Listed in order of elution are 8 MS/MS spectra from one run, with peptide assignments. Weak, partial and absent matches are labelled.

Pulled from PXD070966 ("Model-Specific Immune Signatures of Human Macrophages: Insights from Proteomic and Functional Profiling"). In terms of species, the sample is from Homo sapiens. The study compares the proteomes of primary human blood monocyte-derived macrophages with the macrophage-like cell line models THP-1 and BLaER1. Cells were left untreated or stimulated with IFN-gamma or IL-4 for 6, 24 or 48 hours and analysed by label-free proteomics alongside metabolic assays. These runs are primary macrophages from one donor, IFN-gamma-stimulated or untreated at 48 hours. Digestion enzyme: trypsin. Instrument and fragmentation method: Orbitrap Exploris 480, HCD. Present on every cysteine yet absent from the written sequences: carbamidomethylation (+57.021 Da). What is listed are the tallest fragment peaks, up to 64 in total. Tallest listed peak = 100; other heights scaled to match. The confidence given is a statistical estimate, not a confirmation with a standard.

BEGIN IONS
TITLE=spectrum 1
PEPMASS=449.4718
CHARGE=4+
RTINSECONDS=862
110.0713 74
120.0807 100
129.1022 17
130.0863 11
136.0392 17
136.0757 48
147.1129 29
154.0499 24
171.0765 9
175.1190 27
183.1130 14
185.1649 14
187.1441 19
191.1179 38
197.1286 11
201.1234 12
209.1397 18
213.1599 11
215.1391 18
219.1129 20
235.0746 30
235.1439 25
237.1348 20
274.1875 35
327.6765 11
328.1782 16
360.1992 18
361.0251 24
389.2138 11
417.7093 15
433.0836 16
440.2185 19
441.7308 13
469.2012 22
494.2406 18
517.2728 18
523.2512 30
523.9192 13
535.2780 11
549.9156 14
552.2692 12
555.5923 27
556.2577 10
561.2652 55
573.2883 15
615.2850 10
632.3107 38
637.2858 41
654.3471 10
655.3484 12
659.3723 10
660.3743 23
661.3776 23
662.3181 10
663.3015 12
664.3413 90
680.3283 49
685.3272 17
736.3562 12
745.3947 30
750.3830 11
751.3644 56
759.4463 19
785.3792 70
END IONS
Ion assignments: 110.0713 is H immonium; 561.2652 is y15+++; 632.3107 is y6; 523.2512 is y14+++; 745.3947 is y7; 175.1190 is y1; 494.2406 is y13+++; 360.1992 is y3; 441.7308 is y8++; 615.2850 is y6-NH3
ID: LNSH[+15.9949]M[+15.9949]NALHLGSQANR
Probability: 0.65
Other contenders: none of these (confidence 0.35)

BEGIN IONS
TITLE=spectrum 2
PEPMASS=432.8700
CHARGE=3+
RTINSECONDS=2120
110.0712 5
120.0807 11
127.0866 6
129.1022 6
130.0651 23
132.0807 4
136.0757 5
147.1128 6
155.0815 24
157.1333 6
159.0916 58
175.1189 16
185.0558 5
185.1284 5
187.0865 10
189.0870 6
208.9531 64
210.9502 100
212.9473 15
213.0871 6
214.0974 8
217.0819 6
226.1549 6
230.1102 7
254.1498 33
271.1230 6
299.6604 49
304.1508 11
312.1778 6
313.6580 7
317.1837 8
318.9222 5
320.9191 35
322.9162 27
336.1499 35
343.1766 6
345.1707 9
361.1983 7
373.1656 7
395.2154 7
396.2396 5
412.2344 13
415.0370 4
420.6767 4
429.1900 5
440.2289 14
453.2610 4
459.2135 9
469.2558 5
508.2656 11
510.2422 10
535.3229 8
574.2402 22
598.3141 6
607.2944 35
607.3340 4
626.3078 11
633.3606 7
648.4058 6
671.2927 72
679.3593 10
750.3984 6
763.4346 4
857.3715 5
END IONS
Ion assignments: 671.2927 is y5; 159.0916 is W immonium; 607.2944 is y5-CH4SO; 336.1499 is y5++; 254.1498 is b3; 155.0815 is b2; 574.2402 is y4; 175.1189 is y1; 440.2289 is b4; 412.2344 is a4; 626.3078 is b5; 304.1508 is y5-CH4SO++; 510.2422 is y4-CH4SO; 459.2135 is y3; 230.1102 is y3++; 395.2154 is y3-CH4SO; 343.1766 is internal-GVW; 312.1778 is y2; 226.1549 is a3; 598.3141 is a5; 127.0866 is a2; 429.1900 is y6++; 857.3715 is y6; 110.0712 is H immonium; 420.6767 is y6-NH3++
ID: PGVWWPDM[+15.9949]HR
Probability: 0.98
Formula: C60H81N17O14S | Species: Homo sapiens | Order not shown by the fragments: P1-G2

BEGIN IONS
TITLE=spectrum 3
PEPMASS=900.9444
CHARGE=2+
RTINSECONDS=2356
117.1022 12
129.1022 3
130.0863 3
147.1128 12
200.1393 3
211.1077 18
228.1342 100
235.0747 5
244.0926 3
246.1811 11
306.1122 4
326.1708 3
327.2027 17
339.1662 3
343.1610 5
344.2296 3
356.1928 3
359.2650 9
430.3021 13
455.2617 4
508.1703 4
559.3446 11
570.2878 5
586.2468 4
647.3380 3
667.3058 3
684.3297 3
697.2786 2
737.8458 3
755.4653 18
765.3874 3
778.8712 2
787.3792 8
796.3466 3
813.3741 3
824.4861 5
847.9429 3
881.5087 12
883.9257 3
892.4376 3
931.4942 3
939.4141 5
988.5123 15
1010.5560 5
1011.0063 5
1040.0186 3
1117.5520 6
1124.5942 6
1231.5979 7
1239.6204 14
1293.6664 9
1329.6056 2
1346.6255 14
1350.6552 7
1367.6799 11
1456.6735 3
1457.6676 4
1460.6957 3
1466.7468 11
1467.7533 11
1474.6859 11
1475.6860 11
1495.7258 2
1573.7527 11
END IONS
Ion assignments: 228.1342 is b2; 211.1077 is b2-NH3; 327.2027 is b3; 988.5123 is y9; 1346.6255 is y12; 430.3021 is y4; 147.1128 is y1; 246.1811 is y2; 1475.6860 is y13 iso1; 1573.7527 is y14; 1474.6859 is y13; 559.3446 is y5; 359.2650 is y3; 787.3792 is y14++; 1231.5979 is y11; 1117.5520 is y10; 343.1610 is internal-VQD; 570.2878 is b5; 455.2617 is b4; 1457.6676 is y13-NH3; 737.8458 is y13++; 931.4942 is y8; 200.1393 is a2; 667.3058 is b6-NH3; 892.4376 is precursor-NH3++; 813.3741 is b7; 129.1022 is y1-H2O; 796.3466 is b7-NH3; 356.1928 is internal-QVQ; 684.3297 is b6; 244.0926 is internal-QD; 1456.6735 is y13-H2O; 130.0863 is y1-NH3; 778.8712 is y14-NH3++; 1329.6056 is y12-NH3
ID: VQVQDNEGCP[+15.9949]VEALVK
Probability: 0.55
Other contenders: none of these (confidence 0.45)

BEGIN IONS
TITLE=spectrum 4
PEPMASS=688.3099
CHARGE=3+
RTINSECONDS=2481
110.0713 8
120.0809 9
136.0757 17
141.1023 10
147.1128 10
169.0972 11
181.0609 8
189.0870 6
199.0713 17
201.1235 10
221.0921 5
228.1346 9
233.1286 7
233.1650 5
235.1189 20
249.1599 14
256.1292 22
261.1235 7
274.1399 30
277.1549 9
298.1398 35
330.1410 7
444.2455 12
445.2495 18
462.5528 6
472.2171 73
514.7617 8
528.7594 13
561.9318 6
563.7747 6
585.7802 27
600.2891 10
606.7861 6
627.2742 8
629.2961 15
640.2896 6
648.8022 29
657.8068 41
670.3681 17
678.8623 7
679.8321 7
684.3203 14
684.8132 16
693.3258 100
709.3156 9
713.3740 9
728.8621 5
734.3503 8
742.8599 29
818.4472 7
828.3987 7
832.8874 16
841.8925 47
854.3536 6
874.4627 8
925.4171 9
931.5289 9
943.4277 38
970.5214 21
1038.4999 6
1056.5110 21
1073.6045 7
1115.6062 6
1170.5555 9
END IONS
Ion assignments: -
ID: no confident match

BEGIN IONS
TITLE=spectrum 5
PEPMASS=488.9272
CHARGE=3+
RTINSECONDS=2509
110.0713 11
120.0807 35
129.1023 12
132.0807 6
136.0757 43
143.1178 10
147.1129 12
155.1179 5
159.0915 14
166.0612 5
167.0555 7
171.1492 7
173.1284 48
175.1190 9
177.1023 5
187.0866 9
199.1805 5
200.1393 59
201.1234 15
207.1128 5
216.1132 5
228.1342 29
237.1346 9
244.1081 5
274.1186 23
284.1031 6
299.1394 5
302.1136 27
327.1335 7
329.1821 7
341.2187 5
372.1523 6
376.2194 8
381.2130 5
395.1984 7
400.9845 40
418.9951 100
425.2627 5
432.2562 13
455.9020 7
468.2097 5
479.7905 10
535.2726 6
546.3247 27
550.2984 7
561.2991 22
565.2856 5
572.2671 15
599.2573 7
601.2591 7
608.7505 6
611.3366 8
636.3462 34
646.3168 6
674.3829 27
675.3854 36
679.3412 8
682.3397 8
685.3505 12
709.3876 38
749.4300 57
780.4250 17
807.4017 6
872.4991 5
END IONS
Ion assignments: 173.1284 is a2; 136.0757 is Y immonium; 709.3876 is y6; 546.3247 is y5; 780.4250 is y7; 572.2671 is b5; 201.1234 is b2; 147.1129 is y1; 129.1023 is y1-H2O; 685.3505 is b6; 376.2194 is y3; 329.1821 is b3; 372.1523 is internal-QEN
ID: SLQENIAYGLTQK
Probability: 0.99
Formula: C64H105N17O22 | Species: Homo sapiens | Order not shown by the fragments: S1-L2, E4-N5, G9-L10, T11-Q12

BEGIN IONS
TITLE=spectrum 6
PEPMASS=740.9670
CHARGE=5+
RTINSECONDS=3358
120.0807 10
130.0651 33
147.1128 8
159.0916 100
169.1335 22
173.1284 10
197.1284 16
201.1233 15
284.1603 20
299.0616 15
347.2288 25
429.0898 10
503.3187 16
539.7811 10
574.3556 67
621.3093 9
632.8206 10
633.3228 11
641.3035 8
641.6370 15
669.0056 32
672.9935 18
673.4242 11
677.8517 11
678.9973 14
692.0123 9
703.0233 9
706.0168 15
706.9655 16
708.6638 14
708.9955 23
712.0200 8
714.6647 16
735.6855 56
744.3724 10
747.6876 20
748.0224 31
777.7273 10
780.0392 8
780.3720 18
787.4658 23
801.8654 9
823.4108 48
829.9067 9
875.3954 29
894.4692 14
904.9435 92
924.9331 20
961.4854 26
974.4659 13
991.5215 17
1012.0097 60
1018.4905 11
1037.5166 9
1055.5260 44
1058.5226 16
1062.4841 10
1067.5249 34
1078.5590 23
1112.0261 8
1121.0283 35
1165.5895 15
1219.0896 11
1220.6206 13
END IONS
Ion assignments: -
ID: no confident match

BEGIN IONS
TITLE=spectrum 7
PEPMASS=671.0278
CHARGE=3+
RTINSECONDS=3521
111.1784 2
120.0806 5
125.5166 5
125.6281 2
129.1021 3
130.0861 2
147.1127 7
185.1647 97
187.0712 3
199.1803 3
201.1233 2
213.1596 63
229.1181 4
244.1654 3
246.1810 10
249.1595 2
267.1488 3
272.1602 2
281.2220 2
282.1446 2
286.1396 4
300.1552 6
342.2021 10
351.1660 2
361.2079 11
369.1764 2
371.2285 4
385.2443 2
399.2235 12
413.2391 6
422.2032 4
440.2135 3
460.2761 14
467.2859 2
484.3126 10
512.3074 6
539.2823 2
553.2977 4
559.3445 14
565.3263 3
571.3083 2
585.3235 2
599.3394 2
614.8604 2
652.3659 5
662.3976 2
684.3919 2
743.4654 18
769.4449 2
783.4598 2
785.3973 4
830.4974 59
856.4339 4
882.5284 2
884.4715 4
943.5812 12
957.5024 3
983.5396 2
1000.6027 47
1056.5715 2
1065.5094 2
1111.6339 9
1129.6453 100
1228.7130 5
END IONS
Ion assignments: 147.1127 is y1; 856.4339 is y8; 785.3973 is y7; 957.5024 is b9; 129.1021 is y1-H2O; 130.0861 is y1-NH3; 1056.5715 is b10
ID: IPNIYAIGDVVAGP[+15.9949]M[+15.9949]LAHK
Probability: 0.20
Other contenders: IPNIYAIGDVVAGPM[+15.9949]LAH[+15.9949]K (confidence 0.10); none of these (confidence 0.70)
The doubt is over which residue is modified.

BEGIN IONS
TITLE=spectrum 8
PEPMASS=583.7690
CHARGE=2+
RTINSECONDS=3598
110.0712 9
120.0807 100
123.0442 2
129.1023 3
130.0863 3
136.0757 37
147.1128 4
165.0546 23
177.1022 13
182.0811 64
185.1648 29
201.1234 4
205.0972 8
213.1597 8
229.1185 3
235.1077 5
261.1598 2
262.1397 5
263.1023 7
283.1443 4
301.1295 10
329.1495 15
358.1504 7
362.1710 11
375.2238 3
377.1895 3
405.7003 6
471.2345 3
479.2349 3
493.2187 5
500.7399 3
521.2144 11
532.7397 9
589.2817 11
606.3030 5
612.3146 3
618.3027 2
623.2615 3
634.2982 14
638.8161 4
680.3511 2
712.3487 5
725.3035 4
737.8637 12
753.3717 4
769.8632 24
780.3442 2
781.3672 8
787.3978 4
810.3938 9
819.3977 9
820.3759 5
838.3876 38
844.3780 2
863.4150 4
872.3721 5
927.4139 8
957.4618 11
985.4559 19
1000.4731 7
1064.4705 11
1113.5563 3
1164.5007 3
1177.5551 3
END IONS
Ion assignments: 120.0807 is F immonium; 182.0811 is y1; 838.3876 is b7; 136.0757 is Y immonium; 985.4559 is b8; 329.1495 is y2; 634.2982 is b5; 177.1022 is internal-FG-CO; 957.4618 is a8; 521.2144 is b4; 301.1295 is b2; 810.3938 is a7; 110.0712 is H immonium; 781.3672 is b6; 205.0972 is internal-FG; 358.1504 is b3; 493.2187 is a4; 820.3759 is b7-H2O; 606.3030 is a5; 753.3717 is a6; 471.2345 is internal-HGYI; 261.1598 is internal-IF
ID: YHGYIFGFY
Probability: 0.99
Formula: C61H71N11O13 | Species: Homo sapiens | Termini: one end was not made by the enzyme | Order not shown by the fragments: Y1-H2